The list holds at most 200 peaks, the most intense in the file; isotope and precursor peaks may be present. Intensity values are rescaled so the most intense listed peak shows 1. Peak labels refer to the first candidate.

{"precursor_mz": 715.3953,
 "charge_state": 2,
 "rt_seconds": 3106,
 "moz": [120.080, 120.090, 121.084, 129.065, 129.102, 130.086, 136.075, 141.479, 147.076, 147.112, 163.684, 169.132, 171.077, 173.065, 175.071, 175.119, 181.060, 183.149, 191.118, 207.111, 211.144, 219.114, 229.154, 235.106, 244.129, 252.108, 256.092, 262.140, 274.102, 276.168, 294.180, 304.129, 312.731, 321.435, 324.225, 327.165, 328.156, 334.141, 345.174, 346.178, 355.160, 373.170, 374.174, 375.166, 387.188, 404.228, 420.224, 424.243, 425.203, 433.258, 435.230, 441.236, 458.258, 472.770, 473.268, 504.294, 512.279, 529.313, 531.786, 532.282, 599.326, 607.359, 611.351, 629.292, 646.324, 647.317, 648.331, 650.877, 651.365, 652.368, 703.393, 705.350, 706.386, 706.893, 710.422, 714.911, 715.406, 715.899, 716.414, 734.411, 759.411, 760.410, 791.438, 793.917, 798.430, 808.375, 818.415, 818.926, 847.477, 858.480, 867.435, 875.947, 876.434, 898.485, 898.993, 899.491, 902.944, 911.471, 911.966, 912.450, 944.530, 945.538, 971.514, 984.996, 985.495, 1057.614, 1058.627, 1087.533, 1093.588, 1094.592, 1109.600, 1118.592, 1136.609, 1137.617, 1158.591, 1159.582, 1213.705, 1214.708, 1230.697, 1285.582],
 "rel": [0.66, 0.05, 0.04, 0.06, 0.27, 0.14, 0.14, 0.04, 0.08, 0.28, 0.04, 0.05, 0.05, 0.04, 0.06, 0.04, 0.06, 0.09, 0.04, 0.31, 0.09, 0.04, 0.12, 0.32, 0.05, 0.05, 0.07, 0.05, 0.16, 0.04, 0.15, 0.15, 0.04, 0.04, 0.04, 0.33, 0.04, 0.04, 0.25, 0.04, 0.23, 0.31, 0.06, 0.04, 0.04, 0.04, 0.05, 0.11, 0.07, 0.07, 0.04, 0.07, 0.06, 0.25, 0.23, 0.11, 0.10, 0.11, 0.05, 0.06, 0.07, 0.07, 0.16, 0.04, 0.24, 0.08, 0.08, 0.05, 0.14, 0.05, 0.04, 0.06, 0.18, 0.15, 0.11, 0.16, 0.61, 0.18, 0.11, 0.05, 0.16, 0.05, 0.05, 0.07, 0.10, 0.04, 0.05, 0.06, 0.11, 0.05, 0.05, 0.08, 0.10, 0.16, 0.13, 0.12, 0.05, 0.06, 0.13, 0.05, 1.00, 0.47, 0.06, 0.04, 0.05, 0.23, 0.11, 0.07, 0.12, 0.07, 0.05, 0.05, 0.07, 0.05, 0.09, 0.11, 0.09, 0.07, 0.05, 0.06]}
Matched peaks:
- 120.08: immonium F
- 121.08: immonium F 13C
- 129.10: y1-18
- 130.09: y1-17
- 147.11: y1
- 183.15: internal LP-28
- 211.14: internal LP
- 244.13: internal SGV
- 256.09: b3-18
- 274.10: b3
- 276.17: y2-18
- 294.18: y2
- 345.17: a4
- 346.18: a4 13C
- 355.16: b4-18
- 373.17: b4
- 374.17: b4 13C
- 424.24: y7(2+)
- 472.77: y8(2+)
- 473.27: y8(2+) 13C
- 504.29: internal PHVVA
- 512.28: y4
- 529.31: y9(2+)
- 607.36: y11(2+)
- 611.35: y5
- 650.88: y12(2+)
- 706.39: prec-18(2+)
- 706.89: prec-18(2+) 13C
- 710.42: y6
- 847.48: y7
- 944.53: y8
- 945.54: y8 13C
- 1057.61: y9
- 1118.59: b11-18
- 1136.61: b11
- 1137.62: b11 13C
- 1213.71: y11
- 1214.71: y11 13C
Top candidate: ESGVLPHVVAFFK
Probability correct: 99%
Modified residues: none | Chemical formula: C69H104N16O17 | Calculated monoisotopic mass: 1428.7765 Da | Mass error: -0.3 ppm | Intensity explained: 48% | Bond coverage: 11 of 12 | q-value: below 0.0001 | Protein's organism: Caenorhabditis elegans | Measured neutral mass: 1428.776 Da

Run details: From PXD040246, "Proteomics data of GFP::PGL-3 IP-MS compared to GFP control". Species: Caenorhabditis elegans. Sample conditions: material: embryos; treatment: heat stress (26 °C); extract: GFP-Trap immunoprecipitation. Digestion enzyme: trypsin. Data were collected with HCD fragmentation on Orbitrap Exploris 480.